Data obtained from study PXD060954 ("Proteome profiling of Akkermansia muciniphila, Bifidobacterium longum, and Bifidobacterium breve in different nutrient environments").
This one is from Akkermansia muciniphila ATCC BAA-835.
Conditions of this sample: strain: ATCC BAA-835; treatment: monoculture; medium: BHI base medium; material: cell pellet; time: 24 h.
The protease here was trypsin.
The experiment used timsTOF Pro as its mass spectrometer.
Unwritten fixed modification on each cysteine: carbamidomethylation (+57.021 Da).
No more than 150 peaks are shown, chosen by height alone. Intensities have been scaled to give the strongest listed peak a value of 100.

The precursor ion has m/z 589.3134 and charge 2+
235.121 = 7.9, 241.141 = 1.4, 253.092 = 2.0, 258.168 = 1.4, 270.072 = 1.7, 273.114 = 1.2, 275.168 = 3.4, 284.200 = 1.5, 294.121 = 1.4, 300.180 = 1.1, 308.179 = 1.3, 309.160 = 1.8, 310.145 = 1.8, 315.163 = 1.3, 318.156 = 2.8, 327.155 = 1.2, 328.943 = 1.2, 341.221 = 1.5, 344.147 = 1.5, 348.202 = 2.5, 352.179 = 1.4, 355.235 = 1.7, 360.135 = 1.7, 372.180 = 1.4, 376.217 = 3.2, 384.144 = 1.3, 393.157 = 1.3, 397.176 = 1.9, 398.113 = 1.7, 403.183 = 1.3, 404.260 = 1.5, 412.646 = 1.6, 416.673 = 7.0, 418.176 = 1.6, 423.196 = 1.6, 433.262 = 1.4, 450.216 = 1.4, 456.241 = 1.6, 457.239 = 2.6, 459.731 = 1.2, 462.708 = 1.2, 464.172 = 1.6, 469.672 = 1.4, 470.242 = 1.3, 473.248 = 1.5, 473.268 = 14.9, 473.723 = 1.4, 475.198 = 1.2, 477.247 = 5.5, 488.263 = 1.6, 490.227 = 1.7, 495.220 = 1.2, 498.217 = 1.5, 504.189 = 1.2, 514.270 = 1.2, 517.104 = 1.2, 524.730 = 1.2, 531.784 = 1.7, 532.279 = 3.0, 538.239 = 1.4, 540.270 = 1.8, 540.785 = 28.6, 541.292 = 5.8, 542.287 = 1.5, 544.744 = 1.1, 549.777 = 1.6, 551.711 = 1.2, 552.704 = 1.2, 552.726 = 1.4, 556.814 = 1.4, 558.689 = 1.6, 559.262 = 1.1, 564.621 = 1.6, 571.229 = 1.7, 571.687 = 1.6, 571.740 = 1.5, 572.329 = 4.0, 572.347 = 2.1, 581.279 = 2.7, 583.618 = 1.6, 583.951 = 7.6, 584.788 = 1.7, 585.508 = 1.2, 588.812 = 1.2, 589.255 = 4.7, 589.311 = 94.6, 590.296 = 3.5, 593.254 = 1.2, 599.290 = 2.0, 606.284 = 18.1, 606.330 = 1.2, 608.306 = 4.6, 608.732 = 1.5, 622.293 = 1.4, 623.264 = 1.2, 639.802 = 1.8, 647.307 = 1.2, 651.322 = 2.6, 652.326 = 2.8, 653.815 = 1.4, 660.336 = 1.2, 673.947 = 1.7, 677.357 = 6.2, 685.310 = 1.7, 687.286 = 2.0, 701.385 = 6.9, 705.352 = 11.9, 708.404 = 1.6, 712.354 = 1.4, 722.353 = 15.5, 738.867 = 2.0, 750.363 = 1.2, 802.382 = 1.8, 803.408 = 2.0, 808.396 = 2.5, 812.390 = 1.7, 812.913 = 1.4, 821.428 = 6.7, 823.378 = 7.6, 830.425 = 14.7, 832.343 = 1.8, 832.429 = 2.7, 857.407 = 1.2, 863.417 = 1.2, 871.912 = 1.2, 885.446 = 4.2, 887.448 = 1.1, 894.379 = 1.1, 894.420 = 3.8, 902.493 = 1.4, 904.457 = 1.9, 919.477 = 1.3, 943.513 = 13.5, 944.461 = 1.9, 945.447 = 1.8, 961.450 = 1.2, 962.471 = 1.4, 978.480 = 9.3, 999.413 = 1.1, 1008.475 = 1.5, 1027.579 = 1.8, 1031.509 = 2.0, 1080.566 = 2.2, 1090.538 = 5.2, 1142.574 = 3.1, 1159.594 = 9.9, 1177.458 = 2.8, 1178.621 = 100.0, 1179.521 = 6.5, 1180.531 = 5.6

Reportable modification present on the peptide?
Modifications to report: none.

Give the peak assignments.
{"275.168": "y2 +QK", "376.217": "y3 +T", "473.268": "y4 +P", "572.347": "y5 +V", "701.385": "y6 +E", "830.425": "y7 +E", "943.513": "y8 +I", "1080.566": "y9 +H", "540.785": "y9(2+)", "235.121": "b2 +PH", "348.202": "b3 +I", "477.247": "b4 +E", "606.284": "b5 +E", "705.352": "b6 +V", "1031.509": "b9 +PTQ", "456.241": "y4-NH3", "531.784": "y9-H2O(2+)", "532.279": "y9-NH3(2+)", "885.446": "b8-H2O", "677.357": "a6", "589.311": "parent(2+)"}

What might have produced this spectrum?
PHIEEVPTQK - high

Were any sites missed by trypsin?
None.

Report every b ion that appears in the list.
b2, b3, b4, b5, b6 and b9.

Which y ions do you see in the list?
y2, y3, y4, y5, y6, y7, y8 and y9.